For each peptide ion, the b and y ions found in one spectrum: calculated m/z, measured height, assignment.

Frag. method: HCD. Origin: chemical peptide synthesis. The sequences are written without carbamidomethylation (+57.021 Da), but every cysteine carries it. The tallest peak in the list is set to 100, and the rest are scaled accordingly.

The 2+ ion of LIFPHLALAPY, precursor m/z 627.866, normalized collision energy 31
-----
182.081 ... 2% [y1]
227.175 ... 7% [b2]
279.134 ... 100% [y2]
350.171 ... 6% [y3]
608.355 ... 2% [b5]
721.440 ... 4% [b6]
792.477 ... 6% [b7]
881.488 ... 1% [y8]
905.561 ... 7% [b8]
976.598 ... 14% [b9]
1028.556 ... 2% [y9]
-----

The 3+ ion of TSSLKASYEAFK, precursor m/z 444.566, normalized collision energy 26
-----
147.113 ... 20% [y1]
183.113 ... 2% [y3²⁺]
189.087 ... 31% [b2]
294.181 ... 12% [y2]
365.218 ... 16% [y3]
408.200 ... 1% [y7²⁺]
472.248 ... 35% [y8²⁺]
494.261 ... 14% [y4]
528.790 ... 25% [y9²⁺]
572.306 ... 100% [y10²⁺]
593.293 ... 1% [b11²⁺]
615.822 ... 96% [y11²⁺]
657.324 ... 10% [y5]
675.367 ... 2% [b7]
744.356 ... 22% [y6]
815.393 ... 54% [y7]
943.488 ... 19% [y8]
1056.572 ... 1% [y9]
-----

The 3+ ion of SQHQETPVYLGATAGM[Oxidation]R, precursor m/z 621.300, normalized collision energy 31
-----
175.119 ... 4% [y1]
276.134 ... 2% [y5²⁺]
340.163 ... 1% [y7²⁺]
353.157 ... 4% [b3]
356.156 ... 1% [b6²⁺]
379.176 ... 18% [y3]
396.705 ... 3% [y8²⁺]
404.683 ... 18% [b7²⁺]
450.213 ... 16% [y4]
454.217 ... 17% [b8²⁺]
481.215 ... 5% [b4]
527.771 ... 2% [y10²⁺]
535.749 ... 25% [b9²⁺]
551.261 ... 26% [y5]
576.298 ... 3% [y11²⁺]
592.291 ... 7% [b10²⁺]
610.258 ... 11% [b5]
620.801 ... 9% [b11²⁺]
622.298 ... 19% [y6]
656.320 ... 1% [b12²⁺]
679.319 ... 100% [y7]
711.306 ... 34% [b6]
792.403 ... 19% [y8]
808.358 ... 2% [b7]
907.427 ... 48% [b8]
955.467 ... 12% [y9]
1070.490 ... 30% [b9]
1183.574 ... 2% [b10]
1240.596 ... 1% [b11]
-----

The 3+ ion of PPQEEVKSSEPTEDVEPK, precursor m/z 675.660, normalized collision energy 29
-----
147.113 ... 8% [y1]
195.113 ... 9% [b2]
244.166 ... 100% [y2]
323.171 ... 4% [b3]
373.208 ... 6% [y3]
448.230 ... 8% [b8²⁺]
452.214 ... 7% [b4]
457.727 ... 49% [y8²⁺]
472.277 ... 21% [y4]
491.746 ... 6% [b9²⁺]
556.267 ... 20% [b10²⁺]
581.257 ... 20% [b5]
587.304 ... 7% [y5]
604.793 ... 5% [b11²⁺]
655.317 ... 3% [b12²⁺]
673.328 ... 4% [y12²⁺]
680.325 ... 46% [b6]
716.346 ... 9% [y6]
719.838 ... 7% [b13²⁺]
722.862 ... 3% [y13²⁺]
777.352 ... 41% [b14²⁺]
787.383 ... 2% [y14²⁺]
808.420 ... 18% [b7]
817.394 ... 13% [y7]
826.886 ... 10% [b15²⁺]
851.905 ... 5% [y15²⁺]
891.407 ... 27% [b16²⁺]
895.452 ... 3% [b8]
914.447 ... 75% [y8]
915.934 ... 5% [y16²⁺]
964.460 ... 15% [y17²⁺]
982.484 ... 2% [b9]
1043.489 ... 6% [y9]
1111.527 ... 17% [b10]
1130.521 ... 7% [y10]
1217.553 ... 8% [y11]
-----

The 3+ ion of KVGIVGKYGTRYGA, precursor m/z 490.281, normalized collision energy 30
-----
147.076 ... 2% [y2]
228.171 ... 6% [b2]
285.192 ... 8% [b3]
310.140 ... 2% [y3]
394.190 ... 11% [y7²⁺]
398.276 ... 7% [b4]
423.266 ... 4% [b8²⁺]
458.238 ... 9% [y8²⁺]
466.241 ... 3% [y4]
486.749 ... 15% [y9²⁺]
497.345 ... 8% [b5]
536.283 ... 26% [y10²⁺]
554.366 ... 9% [b6]
567.289 ... 8% [y5]
592.825 ... 4% [y11²⁺]
621.336 ... 100% [y12²⁺]
624.310 ... 63% [y6]
670.870 ... 63% [y13²⁺]
682.461 ... 11% [b7]
787.373 ... 59% [y7]
915.468 ... 5% [y8]
972.490 ... 16% [y9]
1071.558 ... 5% [y10]
-----

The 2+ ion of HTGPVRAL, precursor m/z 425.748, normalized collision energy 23
-----
132.102 ... 1% [y1]
239.114 ... 58% [b2]
278.184 ... 1% [y5²⁺]
296.135 ... 2% [b3]
324.682 ... 4% [b6²⁺]
357.219 ... 1% [y7²⁺]
360.201 ... 11% [b7²⁺]
555.361 ... 9% [y5]
612.383 ... 100% [y6]
713.430 ... 80% [y7]
-----

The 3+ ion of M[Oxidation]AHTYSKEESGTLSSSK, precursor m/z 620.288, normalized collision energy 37
-----
147.113 ... 47% [y1]
219.080 ... 16% [b2]
234.145 ... 59% [y2]
321.177 ... 55% [y3]
356.139 ... 37% [b3]
408.209 ... 95% [y4]
457.186 ... 25% [b4]
482.713 ... 10% [b8²⁺]
521.293 ... 39% [y5]
547.235 ... 7% [b9²⁺]
576.791 ... 11% [y11²⁺]
590.751 ... 4% [b10²⁺]
619.261 ... 4% [b11²⁺]
622.341 ... 23% [y6]
669.785 ... 4% [b12²⁺]
679.362 ... 60% [y7]
701.838 ... 10% [y13²⁺]
707.282 ... 31% [b6]
726.327 ... 5% [b13²⁺]
752.362 ... 21% [y14²⁺]
766.394 ... 100% [y8]
820.892 ... 8% [y15²⁺]
835.377 ... 8% [b7]
856.410 ... 3% [y16²⁺]
895.437 ... 57% [y9]
964.419 ... 2% [b8]
1024.479 ... 35% [y10]
1152.574 ... 6% [y11]
1239.606 ... 9% [y12]
1402.670 ... 3% [y13]
1503.717 ... 2% [y14]
-----

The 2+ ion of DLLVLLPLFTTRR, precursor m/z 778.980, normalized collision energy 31
-----
175.119 ... 29% [y1]
229.118 ... 22% [b2]
342.202 ... 54% [b3]
441.271 ... 52% [b4]
445.764 ... 15% [y7²⁺]
502.306 ... 8% [y8²⁺]
533.315 ... 6% [y4]
554.355 ... 31% [b5]
558.848 ... 16% [y9²⁺]
608.382 ... 13% [y10²⁺]
664.924 ... 10% [y11²⁺]
721.466 ... 100% [y12²⁺]
890.521 ... 58% [y7]
1003.605 ... 19% [y8]
1116.689 ... 19% [y9]
1382.841 ... 10% [b12]
-----

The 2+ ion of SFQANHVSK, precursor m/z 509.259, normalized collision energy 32
-----
147.113 ... 25% [y1]
234.145 ... 51% [y2]
235.108 ... 48% [b2]
333.213 ... 16% [y3]
363.166 ... 20% [b3]
392.209 ... 19% [y7²⁺]
465.743 ... 32% [y8²⁺]
470.272 ... 21% [y4]
584.315 ... 29% [y5]
655.352 ... 100% [y6]
685.305 ... 15% [b6]
783.411 ... 67% [y7]
871.406 ... 11% [b8]
-----

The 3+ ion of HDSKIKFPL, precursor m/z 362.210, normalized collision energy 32
-----
132.102 ... 5% [y1]
229.155 ... 61% [y2]
253.093 ... 100% [b2]
340.125 ... 13% [b3]
355.203 ... 18% [b6²⁺]
376.223 ... 8% [y3]
428.737 ... 28% [b7²⁺]
468.220 ... 10% [b4]
504.318 ... 9% [y4]
581.304 ... 10% [b5]
709.399 ... 5% [b6]
-----

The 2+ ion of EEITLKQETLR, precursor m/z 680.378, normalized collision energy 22
-----
175.119 ... 15% [y1]
259.092 ... 35% [b2]
372.177 ... 15% [b3]
389.251 ... 15% [y3]
473.224 ... 15% [b4]
494.793 ... 35% [y8²⁺]
518.293 ... 15% [y4]
551.335 ... 100% [y9²⁺]
586.308 ... 15% [b5]
615.856 ... 30% [y10²⁺]
646.352 ... 50% [y5]
774.447 ... 60% [y6]
842.462 ... 5% [b7]
887.531 ... 25% [y7]
971.504 ... 5% [b8]
988.579 ... 45% [y8]
1101.663 ... 10% [y9]
-----

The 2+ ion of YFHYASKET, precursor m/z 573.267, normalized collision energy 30
-----
120.066 ... 20% [y1]
249.108 ... 6% [y2]
311.139 ... 11% [b2]
349.671 ... 17% [y6²⁺]
377.203 ... 6% [y3]
418.201 ... 100% [y7²⁺]
448.198 ... 75% [b3]
464.235 ... 9% [y4]
491.735 ... 18% [y8²⁺]
513.738 ... 43% [b8²⁺]
535.272 ... 19% [y5]
611.261 ... 12% [b4]
682.298 ... 13% [b5]
698.336 ... 43% [y6]
769.330 ... 14% [b6]
835.394 ... 29% [y7]
897.425 ... 10% [b7]
982.463 ... 2% [y8]
1026.468 ... 4% [b8]
-----